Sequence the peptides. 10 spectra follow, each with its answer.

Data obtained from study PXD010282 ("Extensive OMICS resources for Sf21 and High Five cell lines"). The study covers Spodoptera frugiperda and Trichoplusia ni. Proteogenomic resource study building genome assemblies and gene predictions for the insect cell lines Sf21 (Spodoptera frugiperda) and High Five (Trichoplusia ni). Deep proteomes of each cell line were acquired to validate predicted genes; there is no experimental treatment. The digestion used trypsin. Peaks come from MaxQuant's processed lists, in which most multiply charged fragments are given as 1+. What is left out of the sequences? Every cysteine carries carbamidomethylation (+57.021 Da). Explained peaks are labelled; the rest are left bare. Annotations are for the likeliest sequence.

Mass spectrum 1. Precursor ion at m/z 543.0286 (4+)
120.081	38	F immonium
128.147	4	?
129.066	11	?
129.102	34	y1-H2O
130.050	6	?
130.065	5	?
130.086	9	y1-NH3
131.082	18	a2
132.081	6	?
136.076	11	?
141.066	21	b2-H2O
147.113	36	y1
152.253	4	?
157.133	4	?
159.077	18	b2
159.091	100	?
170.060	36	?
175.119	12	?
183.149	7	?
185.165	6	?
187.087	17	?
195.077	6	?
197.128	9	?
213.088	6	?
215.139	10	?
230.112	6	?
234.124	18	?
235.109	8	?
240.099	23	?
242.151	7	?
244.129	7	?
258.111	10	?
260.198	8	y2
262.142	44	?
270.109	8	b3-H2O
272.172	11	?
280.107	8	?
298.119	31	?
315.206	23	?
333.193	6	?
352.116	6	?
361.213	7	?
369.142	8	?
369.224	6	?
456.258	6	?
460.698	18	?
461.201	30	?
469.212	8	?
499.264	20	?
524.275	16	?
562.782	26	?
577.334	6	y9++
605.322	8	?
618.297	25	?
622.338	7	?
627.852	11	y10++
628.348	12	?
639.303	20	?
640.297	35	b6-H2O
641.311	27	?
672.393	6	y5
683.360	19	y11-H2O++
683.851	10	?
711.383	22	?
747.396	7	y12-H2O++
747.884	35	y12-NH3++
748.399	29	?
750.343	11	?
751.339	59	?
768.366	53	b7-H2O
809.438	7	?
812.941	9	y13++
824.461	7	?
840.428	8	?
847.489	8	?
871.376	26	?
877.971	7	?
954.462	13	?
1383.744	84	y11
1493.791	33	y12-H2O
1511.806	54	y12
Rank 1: GTEQEIQETLRPDHFQIK [99%]

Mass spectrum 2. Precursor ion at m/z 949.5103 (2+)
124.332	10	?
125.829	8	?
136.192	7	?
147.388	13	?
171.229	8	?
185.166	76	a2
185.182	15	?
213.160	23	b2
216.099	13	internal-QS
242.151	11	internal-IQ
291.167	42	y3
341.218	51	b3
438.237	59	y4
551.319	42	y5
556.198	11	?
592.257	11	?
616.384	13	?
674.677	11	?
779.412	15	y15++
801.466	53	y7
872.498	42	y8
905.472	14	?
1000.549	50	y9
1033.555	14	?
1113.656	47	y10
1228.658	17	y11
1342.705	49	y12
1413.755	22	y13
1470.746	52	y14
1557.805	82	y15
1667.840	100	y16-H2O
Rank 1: VIQSGANDIQAHLLFGSK [99%]

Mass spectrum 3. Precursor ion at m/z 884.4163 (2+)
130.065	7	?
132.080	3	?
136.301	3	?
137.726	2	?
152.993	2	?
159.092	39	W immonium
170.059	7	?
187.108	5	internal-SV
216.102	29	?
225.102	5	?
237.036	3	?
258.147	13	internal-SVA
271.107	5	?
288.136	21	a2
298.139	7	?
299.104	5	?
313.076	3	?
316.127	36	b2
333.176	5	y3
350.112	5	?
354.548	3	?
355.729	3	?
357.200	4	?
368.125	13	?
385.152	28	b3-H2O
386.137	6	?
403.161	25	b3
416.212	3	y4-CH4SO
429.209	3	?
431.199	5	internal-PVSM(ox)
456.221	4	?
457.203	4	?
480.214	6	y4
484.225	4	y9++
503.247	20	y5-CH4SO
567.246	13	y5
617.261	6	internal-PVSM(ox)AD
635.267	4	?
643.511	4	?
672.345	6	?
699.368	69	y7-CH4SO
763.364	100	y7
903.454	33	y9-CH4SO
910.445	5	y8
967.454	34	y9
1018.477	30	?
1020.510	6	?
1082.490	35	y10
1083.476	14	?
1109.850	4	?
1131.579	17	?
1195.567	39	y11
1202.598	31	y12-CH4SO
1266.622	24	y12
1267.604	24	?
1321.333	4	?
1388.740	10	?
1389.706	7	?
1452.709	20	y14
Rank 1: WESVALDGFPVSM(ox)ADK [99%]
Taxon: Trichoplusia ni

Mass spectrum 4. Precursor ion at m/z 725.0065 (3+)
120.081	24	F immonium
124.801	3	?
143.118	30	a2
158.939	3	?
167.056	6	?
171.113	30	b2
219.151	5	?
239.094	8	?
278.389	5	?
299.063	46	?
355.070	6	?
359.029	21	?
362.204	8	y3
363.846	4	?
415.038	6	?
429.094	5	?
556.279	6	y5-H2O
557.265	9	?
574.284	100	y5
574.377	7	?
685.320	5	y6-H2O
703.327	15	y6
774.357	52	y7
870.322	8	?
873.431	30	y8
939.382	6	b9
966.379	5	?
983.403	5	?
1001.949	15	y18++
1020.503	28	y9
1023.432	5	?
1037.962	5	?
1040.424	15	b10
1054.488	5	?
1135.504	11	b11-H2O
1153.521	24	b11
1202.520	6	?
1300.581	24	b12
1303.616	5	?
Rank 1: VASANDDHETIFVAEPDNTK [90%]
Taxon: Trichoplusia ni

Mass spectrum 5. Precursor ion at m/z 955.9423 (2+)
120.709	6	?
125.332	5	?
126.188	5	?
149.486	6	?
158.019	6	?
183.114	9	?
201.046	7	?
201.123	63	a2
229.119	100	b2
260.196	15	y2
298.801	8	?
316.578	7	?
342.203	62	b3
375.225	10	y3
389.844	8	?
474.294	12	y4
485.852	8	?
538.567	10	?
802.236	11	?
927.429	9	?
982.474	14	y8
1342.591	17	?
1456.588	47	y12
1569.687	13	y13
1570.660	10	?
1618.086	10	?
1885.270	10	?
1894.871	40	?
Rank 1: DLLLDDDEEESYVDLK [90%]
Taxon: Trichoplusia ni

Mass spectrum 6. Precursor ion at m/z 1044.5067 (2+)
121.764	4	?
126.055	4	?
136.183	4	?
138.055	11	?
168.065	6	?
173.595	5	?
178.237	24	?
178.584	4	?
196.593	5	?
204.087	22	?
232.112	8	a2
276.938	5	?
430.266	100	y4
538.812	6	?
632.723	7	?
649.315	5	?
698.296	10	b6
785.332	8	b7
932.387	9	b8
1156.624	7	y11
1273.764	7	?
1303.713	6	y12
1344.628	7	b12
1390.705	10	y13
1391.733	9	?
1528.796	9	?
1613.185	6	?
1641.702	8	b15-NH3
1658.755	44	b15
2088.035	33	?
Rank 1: CVETAHSFLEGLQADPSVK [90%]
Taxon: Trichoplusia ni

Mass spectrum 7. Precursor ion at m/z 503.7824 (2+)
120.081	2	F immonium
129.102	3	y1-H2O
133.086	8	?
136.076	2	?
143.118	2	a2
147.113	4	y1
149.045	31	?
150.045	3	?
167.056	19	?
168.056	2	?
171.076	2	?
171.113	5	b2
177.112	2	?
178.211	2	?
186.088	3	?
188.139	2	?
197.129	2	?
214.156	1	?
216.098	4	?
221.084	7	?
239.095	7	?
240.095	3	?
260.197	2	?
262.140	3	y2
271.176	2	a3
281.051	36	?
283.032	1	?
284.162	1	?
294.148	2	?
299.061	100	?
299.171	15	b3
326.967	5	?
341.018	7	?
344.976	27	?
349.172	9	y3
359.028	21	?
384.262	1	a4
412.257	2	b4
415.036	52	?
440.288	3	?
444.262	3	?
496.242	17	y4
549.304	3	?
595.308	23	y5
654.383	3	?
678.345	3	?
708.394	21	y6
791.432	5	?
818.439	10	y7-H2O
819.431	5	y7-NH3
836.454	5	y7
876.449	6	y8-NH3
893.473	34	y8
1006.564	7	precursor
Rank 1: LGQIVFSDK [99%]
Taxon: Trichoplusia ni

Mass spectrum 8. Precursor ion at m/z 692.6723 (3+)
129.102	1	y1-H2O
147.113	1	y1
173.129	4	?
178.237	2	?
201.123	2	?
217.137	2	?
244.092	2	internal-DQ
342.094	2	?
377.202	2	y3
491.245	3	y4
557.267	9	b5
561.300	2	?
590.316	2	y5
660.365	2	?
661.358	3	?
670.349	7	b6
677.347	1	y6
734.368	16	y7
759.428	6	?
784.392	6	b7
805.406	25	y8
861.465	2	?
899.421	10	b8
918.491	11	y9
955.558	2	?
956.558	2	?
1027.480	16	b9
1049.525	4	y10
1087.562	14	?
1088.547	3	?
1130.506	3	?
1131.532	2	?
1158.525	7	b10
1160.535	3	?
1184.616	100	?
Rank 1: GREVDINDQMIAGSVNTEK [99%]
Taxon: Trichoplusia ni

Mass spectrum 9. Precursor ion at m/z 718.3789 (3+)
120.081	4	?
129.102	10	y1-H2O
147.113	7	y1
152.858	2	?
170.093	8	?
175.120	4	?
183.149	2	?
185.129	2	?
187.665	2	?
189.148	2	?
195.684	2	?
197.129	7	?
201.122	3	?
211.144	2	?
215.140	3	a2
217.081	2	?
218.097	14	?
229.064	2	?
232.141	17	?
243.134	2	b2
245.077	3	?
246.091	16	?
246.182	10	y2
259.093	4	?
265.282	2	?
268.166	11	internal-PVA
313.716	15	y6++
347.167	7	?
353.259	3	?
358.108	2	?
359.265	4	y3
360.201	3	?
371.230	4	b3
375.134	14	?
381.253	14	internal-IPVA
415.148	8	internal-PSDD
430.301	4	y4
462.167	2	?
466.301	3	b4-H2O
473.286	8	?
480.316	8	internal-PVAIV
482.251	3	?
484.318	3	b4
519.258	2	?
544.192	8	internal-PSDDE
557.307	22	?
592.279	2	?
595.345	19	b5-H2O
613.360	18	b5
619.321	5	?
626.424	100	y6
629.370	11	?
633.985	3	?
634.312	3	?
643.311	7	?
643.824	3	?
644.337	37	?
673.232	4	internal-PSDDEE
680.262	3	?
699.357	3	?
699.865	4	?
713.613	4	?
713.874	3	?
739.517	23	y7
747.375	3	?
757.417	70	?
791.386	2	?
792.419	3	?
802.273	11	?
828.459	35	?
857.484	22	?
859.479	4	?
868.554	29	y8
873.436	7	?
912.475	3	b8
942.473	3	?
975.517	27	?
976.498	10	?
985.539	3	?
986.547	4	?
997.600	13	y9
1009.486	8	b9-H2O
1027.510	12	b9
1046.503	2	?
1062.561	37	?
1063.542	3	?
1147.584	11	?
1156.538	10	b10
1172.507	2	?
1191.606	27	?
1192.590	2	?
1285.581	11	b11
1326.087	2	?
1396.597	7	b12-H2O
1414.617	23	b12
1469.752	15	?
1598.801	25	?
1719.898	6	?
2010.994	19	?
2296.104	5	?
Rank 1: ELKIEPSDDEEEIPVAIVK [99%]
Taxon: Trichoplusia ni

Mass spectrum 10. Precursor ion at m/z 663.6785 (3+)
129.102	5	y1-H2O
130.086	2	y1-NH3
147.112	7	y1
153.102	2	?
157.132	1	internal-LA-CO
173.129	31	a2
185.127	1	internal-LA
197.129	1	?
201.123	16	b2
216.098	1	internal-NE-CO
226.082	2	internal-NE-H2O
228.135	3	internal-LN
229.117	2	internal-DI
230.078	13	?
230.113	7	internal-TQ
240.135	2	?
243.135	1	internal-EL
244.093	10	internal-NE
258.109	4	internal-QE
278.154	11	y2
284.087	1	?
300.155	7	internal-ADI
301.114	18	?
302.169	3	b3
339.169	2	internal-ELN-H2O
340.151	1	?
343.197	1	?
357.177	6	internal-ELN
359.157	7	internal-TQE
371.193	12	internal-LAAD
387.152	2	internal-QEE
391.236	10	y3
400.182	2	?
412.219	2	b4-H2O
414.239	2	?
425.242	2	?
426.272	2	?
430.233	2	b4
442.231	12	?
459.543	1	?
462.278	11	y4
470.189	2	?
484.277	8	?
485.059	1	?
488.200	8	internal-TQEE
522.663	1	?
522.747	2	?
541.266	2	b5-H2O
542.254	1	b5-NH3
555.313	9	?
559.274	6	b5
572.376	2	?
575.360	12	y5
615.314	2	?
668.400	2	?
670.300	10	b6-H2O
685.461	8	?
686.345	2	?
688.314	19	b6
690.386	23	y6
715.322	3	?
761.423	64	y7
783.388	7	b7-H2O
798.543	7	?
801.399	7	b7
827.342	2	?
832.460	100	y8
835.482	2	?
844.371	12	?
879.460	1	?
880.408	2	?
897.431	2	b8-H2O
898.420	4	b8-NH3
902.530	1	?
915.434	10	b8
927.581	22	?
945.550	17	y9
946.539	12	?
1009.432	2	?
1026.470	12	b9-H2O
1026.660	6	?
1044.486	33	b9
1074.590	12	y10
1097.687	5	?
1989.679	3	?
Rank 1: TVTQEELNELAADIALMK [99%]
Taxon: Trichoplusia ni